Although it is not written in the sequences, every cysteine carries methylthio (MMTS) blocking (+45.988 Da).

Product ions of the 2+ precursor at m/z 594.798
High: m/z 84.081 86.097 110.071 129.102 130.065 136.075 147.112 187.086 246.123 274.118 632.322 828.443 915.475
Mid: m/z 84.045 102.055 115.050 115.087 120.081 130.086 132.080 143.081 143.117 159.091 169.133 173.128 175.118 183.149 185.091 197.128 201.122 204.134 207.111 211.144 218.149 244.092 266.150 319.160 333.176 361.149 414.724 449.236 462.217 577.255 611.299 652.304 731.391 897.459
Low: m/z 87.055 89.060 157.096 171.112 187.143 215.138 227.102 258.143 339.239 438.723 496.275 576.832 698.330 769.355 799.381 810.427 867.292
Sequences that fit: {"SWSPVGLEDAK": "99%"}
Modifications: none; Matched intensity: 62%; Bond coverage: 8 of 10; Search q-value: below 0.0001; Order not shown by the fragments: S1-W2, G6-L7
Labelled peaks:
a2: 246.123
y9: 915.475
y8: 828.443
b2: 274.118
imm L/I: 86.097
y6: 632.322
y1-H2O: 129.102
y1: 147.112
imm K-NH3: 84.081
y2: 218.149
int. PV-CO: 169.133
y7: 731.391
int. PV: 197.128
y1-NH3: 130.086
int. PVGLED: 611.299
y4: 462.217
y2-NH3: 201.122
y3: 333.176
int. GL-CO: 143.117
imm E: 102.055
imm E-H2O: 84.045
b3: 361.149
imm W: 159.091
y8 2+: 414.724
y9-H2O 2+: 449.236
int. SP: 185.091
y9-H2O: 897.459
int. VG: 157.096
y8-H2O: 810.427
int. GL: 171.112
int. PVGLE: 496.275

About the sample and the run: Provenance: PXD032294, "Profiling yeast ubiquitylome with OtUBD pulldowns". Sample source (organism): Saccharomyces cerevisiae. Sample details: material: whole cell lysate, affinity pulldown eluate; medium: YPD; time: mid-exponential phase. enzyme=trypsin. Spectrometer: Q Exactive.